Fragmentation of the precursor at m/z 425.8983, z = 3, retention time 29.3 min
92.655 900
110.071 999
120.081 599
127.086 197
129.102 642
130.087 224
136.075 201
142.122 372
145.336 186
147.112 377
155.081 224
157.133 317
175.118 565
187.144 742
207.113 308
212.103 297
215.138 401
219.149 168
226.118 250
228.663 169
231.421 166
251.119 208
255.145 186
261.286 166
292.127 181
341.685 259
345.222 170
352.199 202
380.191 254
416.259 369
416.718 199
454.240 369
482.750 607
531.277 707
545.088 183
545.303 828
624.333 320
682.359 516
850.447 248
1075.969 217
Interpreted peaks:
175.118 → y1
345.222 → y3
416.259 → y4
545.303 → y5
682.359 → y6
341.685 → y6²⁺
850.447 → y8
454.240 → y9²⁺
482.750 → y10²⁺
531.277 → y11²⁺
215.138 → b2
416.718 → y8-H2O²⁺
187.144 → a2
127.086 → PG-CO internal
155.081 → PG internal
212.103 → PGG internal
226.118 → GPA internal
380.191 → PGGPA internal
110.071 → imm. H
Proposed sequence: ITPGGPAHEAGLR (prob. 99%)
Elemental formula: C55H90N18O17; Mass error: -0.0 ppm; Explained intensity: 57%; Bonds covered: 9 of 12; Protein: Tax1-binding protein 3 (TAX1BP3, A0A671VPA9); Protein positions: 61-73; Organism: Sparus aurata; Order taken from the database: I1-T2, P6-A7, G11-L12

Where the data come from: Taxonomy: Sparus aurata. Conditions of this sample: material: skin mucus; treatment: hypoxia. For digestion, trypsin was used. Acquired on Q Exactive.